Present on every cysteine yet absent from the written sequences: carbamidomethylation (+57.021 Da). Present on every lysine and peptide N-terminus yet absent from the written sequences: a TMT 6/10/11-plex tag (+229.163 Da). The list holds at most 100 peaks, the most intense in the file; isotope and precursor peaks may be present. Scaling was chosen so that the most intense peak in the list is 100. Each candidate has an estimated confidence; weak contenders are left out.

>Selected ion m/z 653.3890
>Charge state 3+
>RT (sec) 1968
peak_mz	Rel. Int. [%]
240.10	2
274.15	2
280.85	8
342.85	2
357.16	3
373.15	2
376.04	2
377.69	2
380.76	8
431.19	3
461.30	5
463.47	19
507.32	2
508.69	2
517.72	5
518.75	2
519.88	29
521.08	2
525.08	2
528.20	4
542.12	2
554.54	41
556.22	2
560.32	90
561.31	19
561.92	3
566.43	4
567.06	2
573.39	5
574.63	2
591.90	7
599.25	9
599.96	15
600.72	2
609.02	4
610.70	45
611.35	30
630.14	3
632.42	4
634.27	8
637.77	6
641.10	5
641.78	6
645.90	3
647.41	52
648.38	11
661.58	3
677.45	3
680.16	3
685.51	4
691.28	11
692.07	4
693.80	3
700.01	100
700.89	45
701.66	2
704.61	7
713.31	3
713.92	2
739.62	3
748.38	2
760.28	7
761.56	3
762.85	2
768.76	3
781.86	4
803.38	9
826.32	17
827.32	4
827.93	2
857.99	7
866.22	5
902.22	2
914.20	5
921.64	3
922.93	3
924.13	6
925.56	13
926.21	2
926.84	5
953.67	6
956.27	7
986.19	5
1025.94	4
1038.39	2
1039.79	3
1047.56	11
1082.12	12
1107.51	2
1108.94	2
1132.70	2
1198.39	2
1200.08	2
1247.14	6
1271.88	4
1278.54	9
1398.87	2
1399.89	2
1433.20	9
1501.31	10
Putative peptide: VGQQAIVLCISPSK
Confidence: confident
Matched intensity: 43%
Cleavages seen: 6 of 13
Organism: Homo sapiens
Neutral mass: 1957.145 Da
Order taken from the database: V1-I6, P12-K14
Fragment assignments: 700.01 b(11) 2+, 560.32 y(3), 647.41 y(4), 519.88 b(8) 2+, 463.47 b(7) 2+, 561.31 y(3) isotope, 599.96 b(9) 2+, 925.56 b(7), 648.38 y(4) isotope, 691.28 b(11)-H2O 2+ or b(11)-NH3 2+, 380.76 y(5) 2+, 567.06 y(8) 2+, 1398.87 b(11), 1132.70 y(8), 1399.89 b(11) isotope

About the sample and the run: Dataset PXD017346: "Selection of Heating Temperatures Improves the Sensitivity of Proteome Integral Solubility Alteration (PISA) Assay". Organism: Homo sapiens. Experimental condition: material: cell line lysate. Enzyme used for proteolysis: trypsin. Instrument = Orbitrap Fusion; fragmentation = CID. Fragment masses are of low resolution, good to about 0.5 m/z.